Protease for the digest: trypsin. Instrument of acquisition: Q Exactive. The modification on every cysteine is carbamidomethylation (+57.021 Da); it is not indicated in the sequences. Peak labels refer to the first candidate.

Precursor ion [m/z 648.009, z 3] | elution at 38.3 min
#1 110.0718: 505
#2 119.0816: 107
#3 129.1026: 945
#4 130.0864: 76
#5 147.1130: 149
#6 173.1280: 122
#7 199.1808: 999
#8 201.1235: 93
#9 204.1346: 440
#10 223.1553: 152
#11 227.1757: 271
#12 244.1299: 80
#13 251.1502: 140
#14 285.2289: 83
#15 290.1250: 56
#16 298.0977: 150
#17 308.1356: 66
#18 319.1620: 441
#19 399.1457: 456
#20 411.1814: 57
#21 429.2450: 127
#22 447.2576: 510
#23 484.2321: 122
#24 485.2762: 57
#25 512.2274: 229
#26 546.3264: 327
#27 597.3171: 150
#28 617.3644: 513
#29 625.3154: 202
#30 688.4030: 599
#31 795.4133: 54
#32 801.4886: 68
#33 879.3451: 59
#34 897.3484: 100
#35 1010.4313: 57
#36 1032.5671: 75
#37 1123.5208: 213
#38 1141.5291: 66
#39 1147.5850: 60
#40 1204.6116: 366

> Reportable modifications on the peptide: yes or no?
Yes, as follows: deamidation on N8.

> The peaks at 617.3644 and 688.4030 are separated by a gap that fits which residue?
The match is alanine (A): gap 71.0386, residue mass 71.0371.

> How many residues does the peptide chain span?
It has 19 residues.

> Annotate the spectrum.
y1 +K (147.1130); y2 +G (204.1346); y3 +D (319.1620); y4 +K (447.2576); y5 +V (546.3264); y6 +A (617.3644); y7 +A (688.4030); y8 +L (801.4886); y11 +GSS (1032.5671); y12 +N[+0.9840] (1147.5850); y13 +G (1204.6116); b2 +II (227.1757); b5 +TCH (625.3154); b7 +LG (795.4133); b9(2+) +N[+0.9840]G (484.2321); b11 +SS (1141.5291); y1-H2O (129.1026); y1-NH3 (130.0864); y4-H2O (429.2450); b11-H2O (1123.5208); a2 (199.1808); a5 (597.3171); int(SL-CO) (173.1280); int(SL) (201.1235); int(HL-CO) (223.1553); int(KD) (244.1299); int(HL) (251.1502); int(CH) (298.0977); int(TCH) (399.1457); int(CHL) (411.1814); int(ITCH) (512.2274); imm(H) (110.0718)

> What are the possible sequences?
IITCHLGN[+0.9840]GSSLAAVKDGK, probability 98%

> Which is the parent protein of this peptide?
Acetate kinase (ackA, A0A0B7H073, Treponema phagedenis), residues 203 to 221.

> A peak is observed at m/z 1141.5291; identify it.
The identity of the m/z 1141.5291 peak is b11: the first 11 residues (IITCHLGNGSS), charge 1+.

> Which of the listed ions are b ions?
b2, b5, b7, b9 and b11.